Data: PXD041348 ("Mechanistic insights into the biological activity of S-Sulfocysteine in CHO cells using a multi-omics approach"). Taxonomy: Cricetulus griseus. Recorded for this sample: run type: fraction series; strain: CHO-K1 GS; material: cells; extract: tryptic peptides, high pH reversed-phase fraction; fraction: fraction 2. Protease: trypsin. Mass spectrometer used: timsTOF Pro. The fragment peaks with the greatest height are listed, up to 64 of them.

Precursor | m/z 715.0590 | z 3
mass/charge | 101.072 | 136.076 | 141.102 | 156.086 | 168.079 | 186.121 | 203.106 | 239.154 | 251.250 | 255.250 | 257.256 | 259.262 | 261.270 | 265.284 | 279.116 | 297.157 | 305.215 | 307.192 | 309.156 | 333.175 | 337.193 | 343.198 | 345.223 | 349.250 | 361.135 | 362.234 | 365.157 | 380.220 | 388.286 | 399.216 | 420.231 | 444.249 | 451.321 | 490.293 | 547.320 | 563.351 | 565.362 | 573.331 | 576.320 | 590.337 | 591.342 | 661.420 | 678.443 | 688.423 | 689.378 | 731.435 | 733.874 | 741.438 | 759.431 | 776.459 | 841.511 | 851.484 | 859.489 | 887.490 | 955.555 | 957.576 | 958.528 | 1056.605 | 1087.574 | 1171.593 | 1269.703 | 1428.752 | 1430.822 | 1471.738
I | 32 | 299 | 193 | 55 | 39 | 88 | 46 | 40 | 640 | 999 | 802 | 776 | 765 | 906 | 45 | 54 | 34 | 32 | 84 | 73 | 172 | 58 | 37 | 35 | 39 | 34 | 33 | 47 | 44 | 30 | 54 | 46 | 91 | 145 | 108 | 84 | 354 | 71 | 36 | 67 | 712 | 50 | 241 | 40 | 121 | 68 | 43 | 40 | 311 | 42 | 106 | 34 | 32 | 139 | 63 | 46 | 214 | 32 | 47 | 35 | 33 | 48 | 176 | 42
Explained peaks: b3 591.342, y2 565.362, b5 759.431, Y immonium 136.076, y3 678.443, b7 958.528, b2 490.293, b6 887.490, y4 841.511, y1 451.321, a3 563.351, b3-H2O 573.331, a5 731.435, y5 955.555, internal-PAQ 297.157, y3-NH3 661.420, b8 1087.574, b9-NH3 1171.593, whole tag 305.215, b1 362.234, y6 1056.605, Q immonium 101.072
Proposed sequence: [TMTpro]-GQTPAQAETNYLNK[TMTpro] (very strong, 99%)
Mods: a TMTpro tag on the N-terminus and a TMTpro tag on K14
Theoretical neutral mass: 2142.1566 Da
Stretches of unproven order: P4-A5